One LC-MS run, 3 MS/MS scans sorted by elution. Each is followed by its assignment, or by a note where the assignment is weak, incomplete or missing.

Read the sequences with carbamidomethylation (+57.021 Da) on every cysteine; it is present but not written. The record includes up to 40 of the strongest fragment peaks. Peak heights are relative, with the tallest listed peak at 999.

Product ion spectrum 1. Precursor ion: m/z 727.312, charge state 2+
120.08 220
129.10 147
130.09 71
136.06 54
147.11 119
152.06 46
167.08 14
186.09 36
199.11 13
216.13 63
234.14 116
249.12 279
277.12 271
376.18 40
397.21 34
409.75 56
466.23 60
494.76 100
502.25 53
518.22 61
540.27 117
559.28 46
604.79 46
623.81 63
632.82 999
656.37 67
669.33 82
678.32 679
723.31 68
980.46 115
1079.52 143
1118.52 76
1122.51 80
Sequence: FEVTRPCS[+79.9663]YSK
Confidence: 0.95
Not ruled out: none found
Matched intensity: 60%; Cleavages seen: 5 of 10; Peptide ends: one end was not made by the enzyme
Fragment ions:
y1+ 147.11
y2+ 234.14
y3+ 397.21
b2+ 277.12
b3+ 376.18
y1-H2O+ 129.10
y1-NH3+ 130.09
y2-H2O+ 216.13
y4-H3PO4+ 466.23
y6-H3PO4+ 723.31
y8-H3PO4+ 980.46
y9-H3PO4+ 1079.52
y9-H3PO4++ 540.27
y10-H3PO4++ 604.79
b9-H3PO4+ 1122.51
a2+ 249.12
p-H3PO4++ 678.32
immonium F 120.08

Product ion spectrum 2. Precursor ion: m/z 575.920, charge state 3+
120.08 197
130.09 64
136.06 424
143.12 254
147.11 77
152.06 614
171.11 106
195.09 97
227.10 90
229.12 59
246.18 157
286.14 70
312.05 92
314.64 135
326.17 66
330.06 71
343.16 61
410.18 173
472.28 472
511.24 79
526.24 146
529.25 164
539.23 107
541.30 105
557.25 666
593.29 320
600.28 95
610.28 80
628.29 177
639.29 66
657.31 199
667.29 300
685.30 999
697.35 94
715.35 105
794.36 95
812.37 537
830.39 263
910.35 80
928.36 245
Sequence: HGGTGFAGIDSSS[+79.9663]PEVK
Confidence: 0.85
Not ruled out: HGGTGFAGIDSS[+79.9663]SPEVK - 0.10; HGGTGFAGIDS[+79.9663]SSPEVK - 0.05
Matched intensity: 68%; Cleavages seen: 9 of 16; Peptide ends: one end was not made by the enzyme
Fragment ions (top candidate):
y1+ 147.11
y2+ 246.18
y4+ 472.28
y8+ 928.36
b2+ 195.09
b5+ 410.18
b6+ 557.25
b7+ 628.29
b7++ 314.64
b8+ 685.30
b8++ 343.16
y1-NH3+ 130.09
y5-H3PO4+ 541.30
y8-H3PO4+ 830.39
y8-H2O+ 910.35
b6-H2O+ 539.23
b7-H2O+ 610.28
b8-H2O+ 667.29
a6+ 529.25
a7+ 600.28
a8+ 657.31
int(GI-CO) 143.12
int(GI) 171.11
int(PE) 227.10
int(ID) 229.12
int(GID) 286.14
int(PEV) 326.17
immonium F 120.08

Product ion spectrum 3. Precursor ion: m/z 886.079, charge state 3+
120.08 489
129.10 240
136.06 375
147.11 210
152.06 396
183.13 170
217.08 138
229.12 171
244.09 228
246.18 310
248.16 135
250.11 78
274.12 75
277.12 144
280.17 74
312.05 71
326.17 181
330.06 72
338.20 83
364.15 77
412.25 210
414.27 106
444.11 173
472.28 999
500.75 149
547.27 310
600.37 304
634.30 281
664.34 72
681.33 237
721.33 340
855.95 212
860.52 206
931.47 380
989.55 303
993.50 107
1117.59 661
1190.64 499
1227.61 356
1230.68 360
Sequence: IDQSEFEGFS[+79.9663]FVNSEFLKPEVK
Confidence: 0.75
Not ruled out: IDQS[+79.9663]EFEGFSFVNSEFLKPEVK - 0.15
Fragment ions (top candidate):
y1+ 147.11
y2+ 246.18
y4+ 472.28
y5+ 600.37
y7+ 860.52
y10+ 1190.64
b2+ 229.12
y1-H2O+ 129.10
y17-H3PO4++ 993.50
int(PEV) 326.17
int(SEF) 364.15
immonium F 120.08

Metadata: Sample from Homo sapiens. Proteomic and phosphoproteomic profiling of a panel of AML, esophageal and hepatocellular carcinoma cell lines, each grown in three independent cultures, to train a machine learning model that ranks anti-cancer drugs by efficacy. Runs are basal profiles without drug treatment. The sample: material: cancer cell line. Cleavage enzyme: trypsin. The data come from Q Exactive Plus.